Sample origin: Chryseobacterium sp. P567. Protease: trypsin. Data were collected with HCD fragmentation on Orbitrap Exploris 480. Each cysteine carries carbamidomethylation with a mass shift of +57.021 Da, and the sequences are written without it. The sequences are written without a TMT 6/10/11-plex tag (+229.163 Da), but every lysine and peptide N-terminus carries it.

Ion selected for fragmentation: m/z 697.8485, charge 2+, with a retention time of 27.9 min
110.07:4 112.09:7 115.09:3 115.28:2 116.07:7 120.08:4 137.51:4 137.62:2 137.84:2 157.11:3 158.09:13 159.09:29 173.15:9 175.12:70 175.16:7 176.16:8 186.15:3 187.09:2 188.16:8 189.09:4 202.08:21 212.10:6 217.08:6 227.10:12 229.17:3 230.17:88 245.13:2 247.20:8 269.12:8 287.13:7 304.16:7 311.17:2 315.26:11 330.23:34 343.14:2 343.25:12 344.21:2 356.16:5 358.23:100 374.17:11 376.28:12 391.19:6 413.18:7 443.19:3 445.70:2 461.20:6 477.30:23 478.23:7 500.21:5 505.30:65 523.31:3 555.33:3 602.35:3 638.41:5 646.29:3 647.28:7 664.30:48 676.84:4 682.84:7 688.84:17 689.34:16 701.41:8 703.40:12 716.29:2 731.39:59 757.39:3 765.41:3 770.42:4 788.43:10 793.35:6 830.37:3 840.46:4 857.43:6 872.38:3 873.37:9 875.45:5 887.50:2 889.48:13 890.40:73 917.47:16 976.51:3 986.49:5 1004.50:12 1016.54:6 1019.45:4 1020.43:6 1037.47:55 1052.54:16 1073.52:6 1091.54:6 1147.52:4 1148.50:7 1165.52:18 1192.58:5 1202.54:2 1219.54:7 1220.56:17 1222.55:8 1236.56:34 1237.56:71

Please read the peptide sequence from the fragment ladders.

Precursor m/z 697.8485, charge 2+, neutral mass 1393.682 Da.

y ions read from the C-terminal end; the starting point is water plus a proton (19.018):
y1 175.12: +156.10 = R
y2 304.16: +129.04 = E
y3 391.19: +87.03 = S
y4 478.23: +87.04 = S
y5 664.30: +186.07 = W
y6 793.35: +129.05 = E
y7 890.40: +97.05 = P
y8 1037.47: +147.07 = F
MH+ - last y ion: 357.22 = Q with the terminal +229.16

b series from the N-terminal end, starting value H+ (1.007):
b1 358.23: +357.22 = Q with the terminal +229.16
b2 505.30: +147.07 = F
b3 602.35: +97.05 = P
b4 731.39: +129.04 = E
b5 917.47: +186.08 = W
b6 1004.50: +87.03 = S
b7 1091.54: +87.04 = S
(MH+ - H2O) less the final b ion: 285.14 = a mass that would fit E + R, or V + W

The matching peptide is QFPEWSSER; 1393.683 Da is its calculated mass.

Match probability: 0.99
What each peak is: 175.12 y1, 304.16 y2, 391.19 y3, 478.23 y4, 664.30 y5, 793.35 y6, 890.40 y7, 445.70 y7(2+), 1037.47 y8, 358.23 b1, 505.30 b2, 602.35 b3, 731.39 b4, 917.47 b5, 1004.50 b6, 1091.54 b7, 157.11 y1-H2O, 158.09 y1-NH3, 287.13 y2-NH3, 374.17 y3-NH3, 461.20 y4-NH3, 646.29 y5-H2O, 647.28 y5-NH3, 872.38 y7-H2O, 873.37 y7-NH3, 1019.45 y8-H2O, 986.49 b6-H2O, 1073.52 b7-H2O, 330.23 a1, 477.30 a2, 703.40 a4, 889.48 a5, 976.51 a6, 688.84 precursor-H2O(2+), 689.34 precursor-NH3(2+), 189.09 int(SE-CO), 217.08 int(SE), 227.10 int(PE), 245.13 int(FP), 413.18 int(PEW), 500.21 int(PEWS), 716.29 int(PEWSSE), 112.09 immonium R-NH3, 120.08 immonium F, 159.09 immonium W, 230.17 intact tag